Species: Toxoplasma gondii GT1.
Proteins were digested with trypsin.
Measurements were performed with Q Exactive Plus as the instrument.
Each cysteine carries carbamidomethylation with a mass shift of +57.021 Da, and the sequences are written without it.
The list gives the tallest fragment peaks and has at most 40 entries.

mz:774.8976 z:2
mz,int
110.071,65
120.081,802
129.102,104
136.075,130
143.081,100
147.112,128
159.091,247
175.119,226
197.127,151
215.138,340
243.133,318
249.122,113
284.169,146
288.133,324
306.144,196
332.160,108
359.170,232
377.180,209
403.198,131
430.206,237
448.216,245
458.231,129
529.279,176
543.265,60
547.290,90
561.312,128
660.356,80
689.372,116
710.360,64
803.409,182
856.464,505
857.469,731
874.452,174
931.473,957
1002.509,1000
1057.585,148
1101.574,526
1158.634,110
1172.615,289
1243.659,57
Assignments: 175.12 is y1 +R, 561.31 is y4 +SLW, 689.37 is y6 +GA, 803.41 is y7 +N, 874.45 is y8 +A, 931.47 is y9 +G, 1002.51 is y10 +A, 1101.57 is y11 +V, 1172.62 is y12 +A, 1243.66 is y13 +A, 306.14 is b3 +ASF, 377.18 is b4 +A, 448.22 is b5 +A, 547.29 is b6 +V, 288.13 is b3-H2O, 359.17 is b4-H2O, 430.21 is b5-H2O, 529.28 is b6-H2O, 143.08 is AA internal, 120.08 is Imm-F, 159.09 is Imm-W
Ranked matches:
1. ASFAAVAGANGASLWR (prob. 99%)
Calculated mass: 1547.7845 Da
Precursor error: -2.5 ppm
Bonds covered: 10 of 15
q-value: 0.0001
From protein: WD domain, G-beta repeat-containing protein (TGGT1_311400, S7UT11)
Location: 856-871
Organism: Toxoplasma gondii
Residues whose order the peaks leave open: A1-F3, G11-A12, S13-W15